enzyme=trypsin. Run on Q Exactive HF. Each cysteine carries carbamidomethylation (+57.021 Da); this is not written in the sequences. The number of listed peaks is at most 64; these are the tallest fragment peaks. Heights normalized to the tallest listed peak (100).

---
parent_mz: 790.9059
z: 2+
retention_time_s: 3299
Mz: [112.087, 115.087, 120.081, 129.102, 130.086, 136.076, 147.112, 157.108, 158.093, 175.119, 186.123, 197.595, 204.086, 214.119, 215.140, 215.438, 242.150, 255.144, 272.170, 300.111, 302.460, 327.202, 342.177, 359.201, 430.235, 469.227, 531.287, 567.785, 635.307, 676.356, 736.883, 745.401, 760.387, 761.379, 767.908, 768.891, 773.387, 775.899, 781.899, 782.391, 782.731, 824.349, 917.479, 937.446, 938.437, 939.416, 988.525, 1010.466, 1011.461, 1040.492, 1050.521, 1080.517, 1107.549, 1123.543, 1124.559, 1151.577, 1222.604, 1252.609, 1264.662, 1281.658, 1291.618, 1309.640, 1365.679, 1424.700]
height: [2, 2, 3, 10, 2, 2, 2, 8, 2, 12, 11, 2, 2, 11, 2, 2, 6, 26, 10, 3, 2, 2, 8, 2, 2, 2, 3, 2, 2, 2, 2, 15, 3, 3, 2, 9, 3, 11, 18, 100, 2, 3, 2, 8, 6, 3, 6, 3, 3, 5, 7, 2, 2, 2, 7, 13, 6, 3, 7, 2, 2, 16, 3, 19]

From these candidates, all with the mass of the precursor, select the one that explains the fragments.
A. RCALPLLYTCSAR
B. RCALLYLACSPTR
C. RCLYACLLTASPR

Which one? C, RCLYACLLTASPR.

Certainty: 99%
Matched peaks: 782.391 (precursor-NH3++) | 255.144 (y2-NH3+) | 1424.700 (y12+) | 781.899 (precursor-H2O++) | 1309.640 (b11+) | 1151.577 (b9+) | 175.119 (y1+) | 272.170 (y2+) | 157.108 (y1-H2O+) | 342.177 (y3-NH3+) | 937.446 (b7+) | 1264.662 (y11+) | 1050.521 (b8+) | 988.525 (y9+) | 1222.604 (b10+) | 824.349 (b6+) | 300.111 (b2-NH3+) | 531.287 (y5+) | 215.140 (internal LT) | 359.201 (y3+) | 430.235 (y4+) | 1291.618 (b11-H2O+) | 917.479 (y8+) | 158.093 (y1-NH3+) | 469.227 (b7++) | 136.076 (Y immonium) | 567.785 (b9-NH3++) | 112.087 (R-NH3 immonium)